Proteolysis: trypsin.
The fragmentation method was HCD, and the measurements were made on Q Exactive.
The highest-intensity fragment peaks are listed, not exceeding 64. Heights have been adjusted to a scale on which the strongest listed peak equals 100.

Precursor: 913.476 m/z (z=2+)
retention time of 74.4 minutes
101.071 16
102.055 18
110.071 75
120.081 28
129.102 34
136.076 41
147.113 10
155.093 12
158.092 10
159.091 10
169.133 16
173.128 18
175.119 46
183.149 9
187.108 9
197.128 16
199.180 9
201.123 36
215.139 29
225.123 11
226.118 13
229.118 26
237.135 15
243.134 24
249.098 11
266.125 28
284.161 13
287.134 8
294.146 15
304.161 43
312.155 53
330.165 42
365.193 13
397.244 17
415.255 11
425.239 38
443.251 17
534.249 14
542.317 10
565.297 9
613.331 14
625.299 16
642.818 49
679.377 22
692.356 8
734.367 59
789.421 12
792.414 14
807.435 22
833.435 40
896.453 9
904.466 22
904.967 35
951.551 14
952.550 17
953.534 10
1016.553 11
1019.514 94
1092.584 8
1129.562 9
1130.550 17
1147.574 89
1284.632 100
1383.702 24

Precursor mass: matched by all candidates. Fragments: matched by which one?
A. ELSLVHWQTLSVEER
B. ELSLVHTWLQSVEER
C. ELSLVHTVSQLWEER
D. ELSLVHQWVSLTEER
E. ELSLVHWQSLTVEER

ELSLVHQWVSLTEER, listed as D. Ion matches (b and y): 14 for A, 13 for B, 13 for C, 19 for D and 14 for E.

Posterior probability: 0.99
Matched peaks: {"101.071": "Imm-Q", "102.055": "a1", "110.071": "Imm-H", "158.092": "y1-NH3", "159.091": "Imm-W", "173.128": "LS-CO internal", "175.119": "y1", "187.108": "VS internal", "201.123": "LS internal", "215.139": "a2", "225.123": "b2-H2O", "237.135": "VH internal", "243.134": "b2", "266.125": "HQ internal", "287.134": "y2-NH3", "304.161": "y2", "312.155": "b3-H2O", "330.165": "b3", "365.193": "VHQ internal", "415.255": "a4", "425.239": "b4-H2O", "443.251": "b4", "534.249": "y4", "542.317": "b5", "642.818": "y10^2+", "679.377": "b6", "692.356": "y11^2+", "734.367": "y6", "789.421": "b7-H2O", "792.414": "y13^2+", "807.435": "b7", "833.435": "y7", "904.466": "prec-H2O^2+", "904.967": "prec-NH3^2+", "1019.514": "y8", "1092.584": "b9", "1129.562": "y9-H2O", "1130.550": "y9-NH3", "1147.574": "y9", "1284.632": "y10", "1383.702": "y11"}